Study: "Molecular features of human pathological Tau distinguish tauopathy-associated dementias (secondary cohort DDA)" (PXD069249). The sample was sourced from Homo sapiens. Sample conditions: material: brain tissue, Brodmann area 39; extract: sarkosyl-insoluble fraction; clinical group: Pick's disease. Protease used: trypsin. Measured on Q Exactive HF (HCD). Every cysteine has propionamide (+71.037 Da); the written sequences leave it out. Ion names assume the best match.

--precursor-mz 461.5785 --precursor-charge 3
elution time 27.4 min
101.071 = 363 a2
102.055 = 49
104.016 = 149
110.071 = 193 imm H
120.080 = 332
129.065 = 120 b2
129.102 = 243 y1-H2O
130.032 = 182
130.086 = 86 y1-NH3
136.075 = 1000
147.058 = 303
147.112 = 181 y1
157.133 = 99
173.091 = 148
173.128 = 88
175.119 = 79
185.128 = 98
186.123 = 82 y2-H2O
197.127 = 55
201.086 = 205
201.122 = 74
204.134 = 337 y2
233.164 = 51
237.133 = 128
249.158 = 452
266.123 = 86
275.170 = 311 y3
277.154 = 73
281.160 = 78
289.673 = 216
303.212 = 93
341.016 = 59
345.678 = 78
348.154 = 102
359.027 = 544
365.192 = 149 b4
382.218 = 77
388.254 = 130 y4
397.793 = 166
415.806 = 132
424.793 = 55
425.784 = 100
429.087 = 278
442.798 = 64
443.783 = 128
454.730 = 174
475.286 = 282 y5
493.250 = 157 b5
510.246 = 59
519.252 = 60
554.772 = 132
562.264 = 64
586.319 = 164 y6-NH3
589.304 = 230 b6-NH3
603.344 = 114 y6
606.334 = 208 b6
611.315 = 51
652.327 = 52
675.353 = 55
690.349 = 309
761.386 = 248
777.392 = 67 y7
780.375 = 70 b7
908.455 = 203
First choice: GAVHQLCQSLAGK
Match probability: 99%
Mods: only the fixed ones
Chemical formula: C58H99N19O18S
Precursor mass error: +0.0 ppm
Intensity explained: 33%
Protein match: Dihydropteridine reductase (QDPR, P09417)
Residues: 155-167
Protein's organism: Homo sapiens
Order not fixed by the main ion series: G1-A2, V3-H4